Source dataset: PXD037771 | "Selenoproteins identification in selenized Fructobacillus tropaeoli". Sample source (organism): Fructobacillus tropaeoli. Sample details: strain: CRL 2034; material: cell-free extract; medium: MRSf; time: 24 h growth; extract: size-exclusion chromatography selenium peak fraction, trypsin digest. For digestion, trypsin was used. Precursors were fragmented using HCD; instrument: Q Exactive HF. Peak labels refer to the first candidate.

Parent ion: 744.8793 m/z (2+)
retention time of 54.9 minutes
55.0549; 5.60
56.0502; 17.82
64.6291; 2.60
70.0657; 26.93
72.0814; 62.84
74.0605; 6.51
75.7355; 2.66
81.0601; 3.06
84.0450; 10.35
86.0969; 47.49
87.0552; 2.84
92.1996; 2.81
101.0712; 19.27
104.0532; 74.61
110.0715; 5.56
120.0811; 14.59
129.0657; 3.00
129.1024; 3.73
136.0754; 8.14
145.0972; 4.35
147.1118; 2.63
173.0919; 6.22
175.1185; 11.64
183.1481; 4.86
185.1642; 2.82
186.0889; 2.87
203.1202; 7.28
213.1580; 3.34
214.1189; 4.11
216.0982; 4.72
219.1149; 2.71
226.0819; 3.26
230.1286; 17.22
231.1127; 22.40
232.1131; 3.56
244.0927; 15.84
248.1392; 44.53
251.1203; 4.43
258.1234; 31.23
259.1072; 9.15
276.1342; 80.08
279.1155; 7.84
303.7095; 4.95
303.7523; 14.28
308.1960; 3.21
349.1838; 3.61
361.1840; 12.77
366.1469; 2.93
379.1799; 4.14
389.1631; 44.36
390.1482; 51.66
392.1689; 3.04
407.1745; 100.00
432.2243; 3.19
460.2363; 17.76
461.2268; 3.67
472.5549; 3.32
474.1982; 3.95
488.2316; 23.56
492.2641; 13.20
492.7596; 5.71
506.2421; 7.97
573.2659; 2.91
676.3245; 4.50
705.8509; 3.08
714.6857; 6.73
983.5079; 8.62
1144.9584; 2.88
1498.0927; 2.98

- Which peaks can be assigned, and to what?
  * 407.1745 = b3
* 276.1342 = b2
* 104.0532 = imm. M
* 72.0814 = imm. V
* 390.1482 = b3-NH3
* 86.0969 = imm. L/I
* 248.1392 = a2
* 389.1631 = b3-H2O
* 258.1234 = b2-H2O
* 70.0657 = imm. P
* 488.2316 = b4-H2O
* 101.0712 = a1
* 120.0811 = imm. F
* 492.2641 = y9++
* 361.1840 = y3
* 175.1185 = y1
* 84.0450 = imm. E-H2O
* 259.1072 = b2-NH3
* 983.5079 = y9
* 506.2421 = b4
* 279.1155 = int FM
* 676.3245 = y6
* 251.1203 = int FM-CO
* 379.1799 = a3
* 308.1960 = int PPI

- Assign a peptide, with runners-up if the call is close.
  QFMVPPISVEGER
Match confidence: almost certain
Alternatives: nothing close

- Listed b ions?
  b2, b3 and b4.

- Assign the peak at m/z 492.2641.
  m/z 492.2641: y9++, the last 9 residues (PPISVEGER), charge 2+.

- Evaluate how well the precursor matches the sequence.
  Expected m/z 744.8794; deviation -0.1 ppm.

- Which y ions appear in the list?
  y1, y3, y6 and y9.